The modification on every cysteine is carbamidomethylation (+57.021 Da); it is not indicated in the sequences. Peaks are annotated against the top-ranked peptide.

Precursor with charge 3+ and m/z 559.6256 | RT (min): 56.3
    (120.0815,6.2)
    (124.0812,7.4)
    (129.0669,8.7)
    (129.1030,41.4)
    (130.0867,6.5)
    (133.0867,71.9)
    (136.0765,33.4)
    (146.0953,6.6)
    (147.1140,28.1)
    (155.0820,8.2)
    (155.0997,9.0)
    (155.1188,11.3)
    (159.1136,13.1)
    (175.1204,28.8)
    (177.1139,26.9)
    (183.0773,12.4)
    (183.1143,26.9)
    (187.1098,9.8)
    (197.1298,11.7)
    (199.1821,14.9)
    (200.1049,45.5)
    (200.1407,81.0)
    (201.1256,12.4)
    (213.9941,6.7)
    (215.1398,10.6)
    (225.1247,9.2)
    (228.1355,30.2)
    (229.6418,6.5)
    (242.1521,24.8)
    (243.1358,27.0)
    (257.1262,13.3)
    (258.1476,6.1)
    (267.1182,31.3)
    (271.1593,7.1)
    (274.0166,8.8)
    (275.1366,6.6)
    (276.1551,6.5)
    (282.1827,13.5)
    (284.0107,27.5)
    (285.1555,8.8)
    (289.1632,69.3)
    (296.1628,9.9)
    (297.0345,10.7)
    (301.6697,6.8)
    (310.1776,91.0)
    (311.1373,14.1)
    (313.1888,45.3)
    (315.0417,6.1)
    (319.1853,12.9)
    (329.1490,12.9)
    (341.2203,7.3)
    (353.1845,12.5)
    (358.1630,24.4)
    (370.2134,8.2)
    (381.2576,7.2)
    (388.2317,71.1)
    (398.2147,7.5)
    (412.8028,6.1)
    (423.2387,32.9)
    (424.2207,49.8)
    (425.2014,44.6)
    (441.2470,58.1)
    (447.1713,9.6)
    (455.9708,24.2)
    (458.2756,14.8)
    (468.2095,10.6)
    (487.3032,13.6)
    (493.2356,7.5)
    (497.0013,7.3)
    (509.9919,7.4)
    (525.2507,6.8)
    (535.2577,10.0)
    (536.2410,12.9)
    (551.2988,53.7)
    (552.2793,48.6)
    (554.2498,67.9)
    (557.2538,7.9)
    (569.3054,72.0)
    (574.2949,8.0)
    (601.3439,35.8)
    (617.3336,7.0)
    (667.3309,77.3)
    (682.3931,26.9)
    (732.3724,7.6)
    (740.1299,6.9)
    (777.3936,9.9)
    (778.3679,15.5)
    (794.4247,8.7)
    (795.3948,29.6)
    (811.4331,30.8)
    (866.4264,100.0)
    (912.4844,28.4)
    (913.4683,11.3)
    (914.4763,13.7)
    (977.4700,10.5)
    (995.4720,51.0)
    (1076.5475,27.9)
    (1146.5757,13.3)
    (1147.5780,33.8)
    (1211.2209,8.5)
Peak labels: 129.1030 -> y1-H2O; 130.0867 -> y1-NH3; 136.0765 -> immonium Y; 147.1140 -> y1; 183.0773 -> b2-NH3; 200.1049 -> b2; 215.1398 -> internal LQ[+0.9840]-CO; 242.1521 -> internal LQ; 243.1358 -> internal LQ[+0.9840]; 257.1262 -> internal QQ; 296.1628 -> b3-NH3; 310.1776 -> y2; 313.1888 -> b3; 329.1490 -> internal Q[+0.9840]AQ; 358.1630 -> internal LED; 423.2387 -> b4-H2O; 424.2207 -> b4-NH3; 425.2014 -> y3; 441.2470 -> b4; 536.2410 -> y4-H2O; 551.2988 -> b5-H2O; 552.2793 -> b5-NH3; 554.2498 -> y4; 569.3054 -> b5; 667.3309 -> y5; 682.3931 -> b6; 778.3679 -> y6-NH3; 795.3948 -> y6; 811.4331 -> b7; 866.4264 -> y7; 977.4700 -> y8-H2O; 995.4720 -> y8
Interpretation: QALQQLQ[+0.9840]AQLEDYK
How sure: secure, 99%
Lower-ranked matches: none close
Formula: C73H117N19O26 | Calculated monoisotopic mass: 1675.8417 Da | Precursor mass error: +7.9 ppm | Backbone bonds with an ion: 12 of 13 | Organism: Homo sapiens | Observed mass: 1675.855 Da

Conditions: Sample source (organism): Homo sapiens. The peptides come from proteins digested with trypsin. How were the ions fragmented? By HCD.